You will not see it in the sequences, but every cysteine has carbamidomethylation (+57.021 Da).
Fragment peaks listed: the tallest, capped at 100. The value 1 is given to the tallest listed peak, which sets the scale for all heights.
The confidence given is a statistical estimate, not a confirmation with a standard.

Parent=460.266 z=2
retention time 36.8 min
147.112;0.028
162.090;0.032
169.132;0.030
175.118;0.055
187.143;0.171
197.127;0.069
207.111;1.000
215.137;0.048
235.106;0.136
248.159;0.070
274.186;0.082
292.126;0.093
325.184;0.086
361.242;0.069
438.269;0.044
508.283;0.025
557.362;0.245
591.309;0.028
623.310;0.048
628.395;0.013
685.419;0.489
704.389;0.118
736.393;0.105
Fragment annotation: a2 (207.111) | y7 (685.419) | y5 (557.362) | internal IT-CO (187.143) | b2 (235.106) | b3 (292.126) | internal GAPV (325.184) | y2 (248.159) | y3 (361.242) | internal PV (197.127) | internal IT (215.137) | internal PV-CO (169.132) | y1 (147.112) | y6 (628.395)
Call: SFGAPVITK (confidence 0.99)
Modified residues: none | Calculated monoisotopic mass: 918.5175 Da | Backbone bonds with an ion: 6 of 8 | Stretches of unproven order: S1-F2, P5-V6

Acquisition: Proteins were digested with trypsin. What were the spectra measured on? Q Exactive.